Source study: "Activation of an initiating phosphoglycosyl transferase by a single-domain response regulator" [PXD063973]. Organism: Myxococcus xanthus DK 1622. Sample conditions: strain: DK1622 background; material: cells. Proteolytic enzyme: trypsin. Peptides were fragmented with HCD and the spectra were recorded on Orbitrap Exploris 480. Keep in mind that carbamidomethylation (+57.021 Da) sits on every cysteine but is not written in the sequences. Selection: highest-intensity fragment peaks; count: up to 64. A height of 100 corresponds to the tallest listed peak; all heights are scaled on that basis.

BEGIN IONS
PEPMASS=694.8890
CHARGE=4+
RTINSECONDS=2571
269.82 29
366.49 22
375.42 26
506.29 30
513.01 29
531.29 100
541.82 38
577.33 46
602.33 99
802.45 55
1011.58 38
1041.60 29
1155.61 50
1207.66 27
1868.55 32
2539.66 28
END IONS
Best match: VKSQDVLAVAAAVAQAVGGPAASLAGAAANK [possible]
Annotation: {"b10(2+)": 506.29, "y6": 531.29, "b11(2+)": 541.82, "b12(2+)": 577.33, "y7": 602.33, "y9": 802.45, "b10": 1011.58, "y14": 1155.61}